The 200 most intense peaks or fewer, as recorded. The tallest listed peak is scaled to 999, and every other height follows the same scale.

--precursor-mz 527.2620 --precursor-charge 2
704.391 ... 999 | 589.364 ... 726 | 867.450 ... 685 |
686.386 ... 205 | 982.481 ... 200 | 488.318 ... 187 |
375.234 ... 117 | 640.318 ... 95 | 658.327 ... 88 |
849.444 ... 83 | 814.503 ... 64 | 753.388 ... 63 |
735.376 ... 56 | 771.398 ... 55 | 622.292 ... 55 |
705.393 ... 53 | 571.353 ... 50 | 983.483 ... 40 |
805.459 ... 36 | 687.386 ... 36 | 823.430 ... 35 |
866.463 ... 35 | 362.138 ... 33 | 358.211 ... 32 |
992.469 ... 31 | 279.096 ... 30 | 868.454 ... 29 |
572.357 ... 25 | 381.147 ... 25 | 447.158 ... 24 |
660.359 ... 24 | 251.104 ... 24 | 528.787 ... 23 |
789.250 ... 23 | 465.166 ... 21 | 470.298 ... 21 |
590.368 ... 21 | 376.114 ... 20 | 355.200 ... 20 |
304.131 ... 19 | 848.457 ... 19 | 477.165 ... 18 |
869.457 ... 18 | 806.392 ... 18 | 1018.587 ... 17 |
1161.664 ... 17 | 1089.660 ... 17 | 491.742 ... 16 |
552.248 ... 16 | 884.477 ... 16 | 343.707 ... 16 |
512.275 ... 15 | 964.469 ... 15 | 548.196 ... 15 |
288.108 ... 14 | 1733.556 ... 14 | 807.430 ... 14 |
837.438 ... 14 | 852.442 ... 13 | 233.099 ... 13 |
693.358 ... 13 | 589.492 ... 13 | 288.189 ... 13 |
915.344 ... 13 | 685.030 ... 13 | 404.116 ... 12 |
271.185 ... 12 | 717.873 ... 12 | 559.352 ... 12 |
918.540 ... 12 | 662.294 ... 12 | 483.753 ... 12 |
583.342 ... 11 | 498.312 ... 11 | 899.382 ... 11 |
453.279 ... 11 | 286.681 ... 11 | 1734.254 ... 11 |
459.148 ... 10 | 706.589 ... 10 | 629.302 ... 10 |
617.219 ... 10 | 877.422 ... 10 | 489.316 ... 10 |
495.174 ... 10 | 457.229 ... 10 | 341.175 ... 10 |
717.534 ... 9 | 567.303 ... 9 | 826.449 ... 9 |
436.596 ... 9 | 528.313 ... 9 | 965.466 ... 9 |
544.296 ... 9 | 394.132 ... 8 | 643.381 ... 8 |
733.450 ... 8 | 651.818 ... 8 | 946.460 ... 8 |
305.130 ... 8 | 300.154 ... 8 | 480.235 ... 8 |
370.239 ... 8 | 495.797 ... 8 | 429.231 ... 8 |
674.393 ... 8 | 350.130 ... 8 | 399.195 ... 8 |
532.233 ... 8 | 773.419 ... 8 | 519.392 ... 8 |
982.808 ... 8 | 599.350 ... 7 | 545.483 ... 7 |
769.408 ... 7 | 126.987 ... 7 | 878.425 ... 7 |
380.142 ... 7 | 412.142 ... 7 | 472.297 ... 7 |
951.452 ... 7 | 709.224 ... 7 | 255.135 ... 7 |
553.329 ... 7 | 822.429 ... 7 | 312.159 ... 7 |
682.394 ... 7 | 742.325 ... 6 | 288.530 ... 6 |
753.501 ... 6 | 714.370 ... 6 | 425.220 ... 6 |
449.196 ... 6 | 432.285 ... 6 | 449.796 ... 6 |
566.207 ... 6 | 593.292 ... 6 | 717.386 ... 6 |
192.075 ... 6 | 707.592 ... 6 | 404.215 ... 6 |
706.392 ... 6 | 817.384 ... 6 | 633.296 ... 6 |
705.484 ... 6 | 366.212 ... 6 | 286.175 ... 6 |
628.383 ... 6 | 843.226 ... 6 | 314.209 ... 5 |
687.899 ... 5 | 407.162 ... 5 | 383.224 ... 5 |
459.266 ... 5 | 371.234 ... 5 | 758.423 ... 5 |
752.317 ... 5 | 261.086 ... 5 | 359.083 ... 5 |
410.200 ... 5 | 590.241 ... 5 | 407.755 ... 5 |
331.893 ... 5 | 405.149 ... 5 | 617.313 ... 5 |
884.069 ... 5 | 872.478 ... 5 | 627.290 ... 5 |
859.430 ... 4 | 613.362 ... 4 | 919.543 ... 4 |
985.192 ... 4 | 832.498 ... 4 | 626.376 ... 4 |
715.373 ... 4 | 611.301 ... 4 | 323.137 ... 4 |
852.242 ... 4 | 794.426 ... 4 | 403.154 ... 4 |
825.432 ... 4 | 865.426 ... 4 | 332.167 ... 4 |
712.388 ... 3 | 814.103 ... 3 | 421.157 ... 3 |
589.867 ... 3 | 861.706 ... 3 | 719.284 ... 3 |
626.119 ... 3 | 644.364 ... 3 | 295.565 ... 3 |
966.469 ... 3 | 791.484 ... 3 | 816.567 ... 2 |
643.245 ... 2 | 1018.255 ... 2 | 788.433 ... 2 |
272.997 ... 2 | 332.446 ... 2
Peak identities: 375.234 [y3 +SLR], 488.318 [y4 +L], 589.364 [y5 +T], 704.391 [y6 +D], 867.450 [y7 +Y], 982.481 [y8 +D], 491.742 [y8 2+], 350.130 [b3 +ADY], 566.207 [b5 +DT], 358.211 [y3-NH3], 571.353 [y5-H2O], 686.386 [y6-H2O], 849.444 [y7-H2O], 964.469 [y8-H2O], 548.196 [b5-H2O], 251.104 [int DY-CO], 279.096 [int DY], 314.209 [int LSL], 380.142 [int YDT], 495.174 [int DYDT], 572.357 [y5-H2O iso1], 687.386 [y6-H2O iso1], 705.393 [y6 iso1], 706.392 [y6 iso2], 868.454 [y7 iso1], 869.457 [y7 iso2], 965.466 [y8-H2O iso1], 966.469 [y8-H2O iso2], 983.483 [y8 iso1]
Best match: ADYDTLSLR 99%
Theoretical neutral mass: 1052.5138 Da
Precursor error: -4.2 ppm
Intensity explained: 64%
Backbone bonds with an ion: 6 of 8
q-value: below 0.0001
Taxon: Homo sapiens
Measured neutral mass: 1052.509 Da

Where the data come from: The biological material was derived from Homo sapiens. Experimental condition: material: esophageal biopsy. The sample was digested using trypsin. Measured on timsTOF Pro 2.